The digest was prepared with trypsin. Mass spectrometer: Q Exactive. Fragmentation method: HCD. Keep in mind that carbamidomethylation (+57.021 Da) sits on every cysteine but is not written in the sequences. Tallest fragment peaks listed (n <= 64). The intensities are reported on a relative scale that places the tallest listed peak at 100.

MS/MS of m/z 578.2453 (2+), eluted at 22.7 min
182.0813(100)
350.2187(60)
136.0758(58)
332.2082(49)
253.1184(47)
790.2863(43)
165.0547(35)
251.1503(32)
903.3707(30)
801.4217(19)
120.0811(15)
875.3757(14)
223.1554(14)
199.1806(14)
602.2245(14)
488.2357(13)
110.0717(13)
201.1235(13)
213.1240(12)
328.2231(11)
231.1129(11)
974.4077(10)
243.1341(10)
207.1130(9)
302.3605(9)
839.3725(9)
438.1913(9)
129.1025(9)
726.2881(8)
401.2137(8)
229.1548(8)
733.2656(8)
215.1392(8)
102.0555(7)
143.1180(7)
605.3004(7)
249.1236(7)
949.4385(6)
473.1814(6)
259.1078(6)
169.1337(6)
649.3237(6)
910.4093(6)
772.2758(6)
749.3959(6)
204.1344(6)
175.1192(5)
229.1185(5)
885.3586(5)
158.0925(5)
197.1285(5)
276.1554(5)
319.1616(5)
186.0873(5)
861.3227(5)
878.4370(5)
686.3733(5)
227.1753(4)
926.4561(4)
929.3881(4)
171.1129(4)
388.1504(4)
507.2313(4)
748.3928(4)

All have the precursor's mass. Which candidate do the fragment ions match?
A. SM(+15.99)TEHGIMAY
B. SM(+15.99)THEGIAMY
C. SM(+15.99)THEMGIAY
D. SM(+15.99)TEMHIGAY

Choice C (SM(+15.99)THEMGIAY). Matched b and y ion counts: 5 for A, 4 for B, 8 for C and 5 for D.

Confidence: 98%
Fragment assignments: 182.0813 -> y1 | 253.1184 -> y2 | 473.1814 -> b4 | 602.2245 -> b5 | 733.2656 -> b6 | 790.2863 -> b7 | 903.3707 -> b8 | 974.4077 -> b9 | 726.2881 -> b7-CH4SO | 772.2758 -> b7-H2O | 839.3725 -> b8-CH4SO | 885.3586 -> b8-H2O | 910.4093 -> b9-CH4SO | 875.3757 -> a8 | 102.0555 -> immonium E | 110.0717 -> immonium H | 136.0758 -> immonium Y